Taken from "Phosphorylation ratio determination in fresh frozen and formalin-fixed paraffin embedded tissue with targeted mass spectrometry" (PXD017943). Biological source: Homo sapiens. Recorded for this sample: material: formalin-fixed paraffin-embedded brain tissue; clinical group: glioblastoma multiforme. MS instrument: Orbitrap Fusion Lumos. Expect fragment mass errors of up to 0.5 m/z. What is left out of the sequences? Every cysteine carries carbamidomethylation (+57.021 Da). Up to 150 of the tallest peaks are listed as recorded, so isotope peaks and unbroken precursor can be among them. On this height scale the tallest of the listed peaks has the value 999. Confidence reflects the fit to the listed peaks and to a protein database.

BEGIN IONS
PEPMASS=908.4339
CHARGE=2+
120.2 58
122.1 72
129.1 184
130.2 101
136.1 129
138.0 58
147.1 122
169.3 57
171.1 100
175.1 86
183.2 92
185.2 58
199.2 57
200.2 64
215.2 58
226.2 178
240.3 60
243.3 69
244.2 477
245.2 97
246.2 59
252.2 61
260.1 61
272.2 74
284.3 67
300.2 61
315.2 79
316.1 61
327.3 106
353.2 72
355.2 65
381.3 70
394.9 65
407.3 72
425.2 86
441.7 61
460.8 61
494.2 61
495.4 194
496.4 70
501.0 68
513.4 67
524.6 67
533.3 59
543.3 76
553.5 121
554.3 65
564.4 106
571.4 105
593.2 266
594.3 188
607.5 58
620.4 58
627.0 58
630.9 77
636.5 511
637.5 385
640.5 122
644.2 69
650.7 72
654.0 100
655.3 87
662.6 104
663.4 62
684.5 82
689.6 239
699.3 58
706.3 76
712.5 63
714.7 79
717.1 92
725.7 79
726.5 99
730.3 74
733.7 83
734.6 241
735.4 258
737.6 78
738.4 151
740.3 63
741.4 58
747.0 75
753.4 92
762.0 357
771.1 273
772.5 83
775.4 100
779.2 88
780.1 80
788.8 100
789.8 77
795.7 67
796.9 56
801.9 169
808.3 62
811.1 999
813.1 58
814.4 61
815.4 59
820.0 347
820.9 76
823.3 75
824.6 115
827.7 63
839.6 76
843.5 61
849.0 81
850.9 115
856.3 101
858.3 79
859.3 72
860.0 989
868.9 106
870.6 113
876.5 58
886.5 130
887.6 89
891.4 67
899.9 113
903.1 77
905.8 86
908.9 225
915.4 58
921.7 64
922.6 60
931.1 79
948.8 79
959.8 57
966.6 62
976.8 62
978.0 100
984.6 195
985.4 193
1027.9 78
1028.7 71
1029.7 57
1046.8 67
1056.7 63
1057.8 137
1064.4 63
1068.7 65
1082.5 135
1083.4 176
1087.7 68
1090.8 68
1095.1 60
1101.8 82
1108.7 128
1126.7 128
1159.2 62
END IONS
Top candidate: VAIIRT(ph)PPKS(ph)PAT(ph)PK
Posterior probability: 99%
Theoretical neutral mass: 1814.8498 Da
Precursor error: +1.9 ppm
Intensity explained: 17%
Cleavages seen: 9 of 14
Protein match: Microtubule-associated protein 2 (MAP2, P11137)
Organism: Homo sapiens
Residues the ladder does not order: V1-A2, I4-R5, P8-S10, P11-A12
Peak annotations: y(1)-H2O (129.1) | y(1) (147.1) | b(2) (171.1) | y(2)-H2O (226.2) | y(2) (244.2) | b(3) (284.3) | y(3) (425.2) | y(5)-H3PO4 (495.4) | y(5)-H3PO4 isotope (496.4) | b(5) (553.5) | y(5) (593.2) | b(6)-H3PO4 (636.5) | y(9)-H3PO4 (984.6) | y(8) (985.4) | y(9) (1082.5)